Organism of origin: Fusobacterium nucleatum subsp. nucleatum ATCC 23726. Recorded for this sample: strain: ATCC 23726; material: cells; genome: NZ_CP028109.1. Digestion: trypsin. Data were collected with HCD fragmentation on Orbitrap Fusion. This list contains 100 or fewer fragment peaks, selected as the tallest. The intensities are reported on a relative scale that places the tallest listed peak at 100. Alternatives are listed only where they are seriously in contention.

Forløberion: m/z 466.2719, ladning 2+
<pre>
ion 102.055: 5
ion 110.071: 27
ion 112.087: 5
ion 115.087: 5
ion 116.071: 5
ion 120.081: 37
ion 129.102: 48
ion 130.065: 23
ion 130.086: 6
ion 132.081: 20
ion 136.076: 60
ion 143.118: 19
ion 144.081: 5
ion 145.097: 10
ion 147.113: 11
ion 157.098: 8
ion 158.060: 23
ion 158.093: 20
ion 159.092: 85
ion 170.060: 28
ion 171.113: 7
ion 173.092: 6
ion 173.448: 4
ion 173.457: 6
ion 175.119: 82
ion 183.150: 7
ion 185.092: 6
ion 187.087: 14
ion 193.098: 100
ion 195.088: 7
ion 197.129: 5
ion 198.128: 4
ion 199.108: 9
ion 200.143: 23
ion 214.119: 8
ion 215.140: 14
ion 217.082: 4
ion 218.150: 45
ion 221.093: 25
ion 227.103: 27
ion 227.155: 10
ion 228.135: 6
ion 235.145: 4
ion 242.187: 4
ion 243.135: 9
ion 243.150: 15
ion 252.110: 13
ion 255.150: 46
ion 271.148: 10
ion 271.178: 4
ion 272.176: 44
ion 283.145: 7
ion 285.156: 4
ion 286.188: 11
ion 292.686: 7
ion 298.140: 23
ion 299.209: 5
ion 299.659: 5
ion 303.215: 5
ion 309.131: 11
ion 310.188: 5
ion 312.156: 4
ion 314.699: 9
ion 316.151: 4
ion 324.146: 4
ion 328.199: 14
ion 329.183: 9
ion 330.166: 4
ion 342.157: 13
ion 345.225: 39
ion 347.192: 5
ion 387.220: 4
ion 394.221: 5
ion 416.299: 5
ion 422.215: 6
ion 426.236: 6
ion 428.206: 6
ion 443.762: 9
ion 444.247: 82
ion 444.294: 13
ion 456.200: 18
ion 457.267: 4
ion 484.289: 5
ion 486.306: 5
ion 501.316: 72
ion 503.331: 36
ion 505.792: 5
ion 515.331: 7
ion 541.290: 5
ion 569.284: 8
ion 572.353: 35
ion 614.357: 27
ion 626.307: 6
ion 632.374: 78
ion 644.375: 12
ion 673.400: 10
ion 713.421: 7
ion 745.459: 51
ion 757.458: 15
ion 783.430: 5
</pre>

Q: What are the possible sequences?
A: WLESLKR 99%

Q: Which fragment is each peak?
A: 102.055 [imm(E)], 112.087 [imm(R-NH3)], 158.093 [y1-NH3], 159.092 [imm(W)], 175.119 [y1], 272.176 [a2], 286.188 [y2-NH3], 303.215 [y2], 312.156 [internal LES-H2O], 330.166 [internal LES], 416.299 [y3], 457.267 [prec-H2O++], 486.306 [y4-NH3], 503.331 [y4], 632.374 [y5], 745.459 [y6]
Likely interfering peptide: FGHNIGTTAGVGIR, charge 3, m/z 467.25; its peaks: 342.157 [b3], 345.225 [y3], 444.294 [y4], 456.200 [b4], 501.316 [y5], 569.284 [b5], 572.353 [y6], 626.307 [b6], 673.400 [y7]